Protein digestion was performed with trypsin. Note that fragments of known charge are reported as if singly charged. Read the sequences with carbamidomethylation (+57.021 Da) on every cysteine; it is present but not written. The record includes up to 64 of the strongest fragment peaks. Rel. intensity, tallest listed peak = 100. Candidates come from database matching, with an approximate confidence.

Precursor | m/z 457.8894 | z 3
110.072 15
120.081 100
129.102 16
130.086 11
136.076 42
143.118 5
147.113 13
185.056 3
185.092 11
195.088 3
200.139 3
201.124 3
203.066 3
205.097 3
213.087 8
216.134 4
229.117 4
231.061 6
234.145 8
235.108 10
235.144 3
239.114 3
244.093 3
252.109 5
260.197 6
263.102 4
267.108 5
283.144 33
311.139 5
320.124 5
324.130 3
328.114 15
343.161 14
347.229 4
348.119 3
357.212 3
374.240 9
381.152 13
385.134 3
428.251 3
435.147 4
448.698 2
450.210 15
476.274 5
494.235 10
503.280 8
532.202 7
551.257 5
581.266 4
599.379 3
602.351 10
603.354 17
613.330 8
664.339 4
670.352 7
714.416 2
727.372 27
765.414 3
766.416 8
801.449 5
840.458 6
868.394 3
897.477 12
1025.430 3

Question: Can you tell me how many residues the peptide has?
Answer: 13 amino acid residues.

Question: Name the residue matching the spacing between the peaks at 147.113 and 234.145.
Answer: The separation is 87.032, consistent with serine (S) at residue mass 87.032.

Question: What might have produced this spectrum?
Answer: PDDFGLGGHELSK 99%

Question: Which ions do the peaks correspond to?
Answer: 120.081 -> F immonium, 727.372 -> y7, 129.102 -> y1-H2O, 328.114 -> b3, 110.072 -> H immonium, 147.113 -> y1, 381.152 -> int(GGHE), 897.477 -> y9, 130.086 -> y1-NH3, 185.092 -> a2, 235.108 -> int(DF-CO), 234.145 -> y2, 213.087 -> b2, 613.330 -> y5, 670.352 -> y6, 532.202 -> b5, 840.458 -> y8, 231.061 -> int(DD), 252.109 -> int(GGH), 476.274 -> y4, 320.124 -> int(DFG), 267.108 -> int(HE), 263.102 -> int(DF), 347.229 -> y3, 216.134 -> y2-H2O, 203.066 -> int(DD-CO), 324.130 -> int(GHE), 201.124 -> int(LS), 1025.430 -> b10, 205.097 -> int(FG), 239.114 -> int(HE-CO), 195.088 -> int(GH), 448.698 -> b9^2+

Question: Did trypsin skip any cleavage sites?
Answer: No, none.

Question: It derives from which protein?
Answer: Superoxide dismutase [Cu-Zn] (LOC118276181, A0A9E8G712, Spodoptera frugiperda), residues 122 to 134; number of other genes with the same peptide: 1.

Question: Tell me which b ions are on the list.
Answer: b2, b3, b5, b9 and b10.